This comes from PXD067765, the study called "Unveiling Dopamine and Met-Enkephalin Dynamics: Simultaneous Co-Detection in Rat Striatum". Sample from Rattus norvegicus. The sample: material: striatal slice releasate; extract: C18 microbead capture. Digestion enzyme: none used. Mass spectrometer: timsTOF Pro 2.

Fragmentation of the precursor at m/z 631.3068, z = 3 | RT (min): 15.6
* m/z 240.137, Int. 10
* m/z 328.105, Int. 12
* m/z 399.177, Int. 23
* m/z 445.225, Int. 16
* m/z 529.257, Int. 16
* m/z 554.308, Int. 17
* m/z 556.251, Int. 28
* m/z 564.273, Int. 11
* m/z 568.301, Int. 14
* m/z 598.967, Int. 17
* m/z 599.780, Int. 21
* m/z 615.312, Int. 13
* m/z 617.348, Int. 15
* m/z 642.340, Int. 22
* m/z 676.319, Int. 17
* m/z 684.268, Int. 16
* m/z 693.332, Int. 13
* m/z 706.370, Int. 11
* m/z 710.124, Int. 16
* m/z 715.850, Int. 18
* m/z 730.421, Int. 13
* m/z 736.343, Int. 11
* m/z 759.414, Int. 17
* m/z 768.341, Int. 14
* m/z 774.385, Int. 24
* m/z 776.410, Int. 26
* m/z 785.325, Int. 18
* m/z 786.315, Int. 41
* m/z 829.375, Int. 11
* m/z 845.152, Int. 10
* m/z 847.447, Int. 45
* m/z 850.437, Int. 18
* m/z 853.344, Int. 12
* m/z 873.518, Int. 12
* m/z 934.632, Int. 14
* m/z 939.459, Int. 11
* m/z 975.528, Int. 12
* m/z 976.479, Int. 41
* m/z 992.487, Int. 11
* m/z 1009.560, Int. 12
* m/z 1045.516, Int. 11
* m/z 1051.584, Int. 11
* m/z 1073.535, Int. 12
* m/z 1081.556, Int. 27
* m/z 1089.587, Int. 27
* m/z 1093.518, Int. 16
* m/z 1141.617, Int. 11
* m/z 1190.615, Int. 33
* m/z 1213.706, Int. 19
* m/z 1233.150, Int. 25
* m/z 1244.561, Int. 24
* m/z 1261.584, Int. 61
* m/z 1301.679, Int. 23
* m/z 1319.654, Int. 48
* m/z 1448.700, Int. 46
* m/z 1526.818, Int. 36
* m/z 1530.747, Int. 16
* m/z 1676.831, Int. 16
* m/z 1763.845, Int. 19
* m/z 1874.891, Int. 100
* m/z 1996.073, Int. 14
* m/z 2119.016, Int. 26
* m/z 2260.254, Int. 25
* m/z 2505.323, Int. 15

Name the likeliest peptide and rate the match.
QSEVEETIEATKAEEAK
Match confidence: confident, 99%

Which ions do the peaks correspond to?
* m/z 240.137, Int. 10 ?
* m/z 328.105, Int. 12 b3-NH3
* m/z 399.177, Int. 23 ?
* m/z 445.225, Int. 16 ?
* m/z 529.257, Int. 16 y5-H2O
* m/z 554.308, Int. 17 ?
* m/z 556.251, Int. 28 ?
* m/z 564.273, Int. 11 ?
* m/z 568.301, Int. 14 ?
* m/z 598.967, Int. 17 ?
* m/z 599.780, Int. 21 ?
* m/z 615.312, Int. 13 ?
* m/z 617.348, Int. 15 ?
* m/z 642.340, Int. 22 ?
* m/z 676.319, Int. 17 ?
* m/z 684.268, Int. 16 b6-H2O
* m/z 693.332, Int. 13 ?
* m/z 706.370, Int. 11 ?
* m/z 710.124, Int. 16 ?
* m/z 715.850, Int. 18 y13-H2O 2+
* m/z 730.421, Int. 13 ?
* m/z 736.343, Int. 11 ?
* m/z 759.414, Int. 17 ?
* m/z 768.341, Int. 14 ?
* m/z 774.385, Int. 24 y14 2+
* m/z 776.410, Int. 26 y7
* m/z 785.325, Int. 18 b7-H2O
* m/z 786.315, Int. 41 b7-NH3
* m/z 829.375, Int. 11 b15-NH3 2+
* m/z 845.152, Int. 10 ?
* m/z 847.447, Int. 45 y8
* m/z 850.437, Int. 18 ?
* m/z 853.344, Int. 12 ?
* m/z 873.518, Int. 12 ?
* m/z 934.632, Int. 14 ?
* m/z 939.459, Int. 11 ?
* m/z 975.528, Int. 12 ?
* m/z 976.479, Int. 41 y9
* m/z 992.487, Int. 11 ?
* m/z 1009.560, Int. 12 ?
* m/z 1045.516, Int. 11 ?
* m/z 1051.584, Int. 11 ?
* m/z 1073.535, Int. 12 ?
* m/z 1081.556, Int. 27 ?
* m/z 1089.587, Int. 27 y10
* m/z 1093.518, Int. 16 ?
* m/z 1141.617, Int. 11 ?
* m/z 1190.615, Int. 33 y11
* m/z 1213.706, Int. 19 ?
* m/z 1233.150, Int. 25 ?
* m/z 1244.561, Int. 24 ?
* m/z 1261.584, Int. 61 ?
* m/z 1301.679, Int. 23 ?
* m/z 1319.654, Int. 48 y12
* m/z 1448.700, Int. 46 y13
* m/z 1526.818, Int. 36 ?
* m/z 1530.747, Int. 16 y14-NH3
* m/z 1676.831, Int. 16 y15
* m/z 1763.845, Int. 19 y16
* m/z 1874.891, Int. 100 ?
* m/z 1996.073, Int. 14 ?
* m/z 2119.016, Int. 26 ?
* m/z 2260.254, Int. 25 ?
* m/z 2505.323, Int. 15 ?

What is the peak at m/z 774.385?
The ion y14 2+ accounts for m/z 774.385: the last 14 residues (VEETIEATKAEEAK), charge 2+.

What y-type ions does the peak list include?
y7, y8, y9, y10, y11, y12, y13, y14, y15 and y16.

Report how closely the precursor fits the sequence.
A theoretical m/z of 631.3092 puts the error at -3.8 ppm.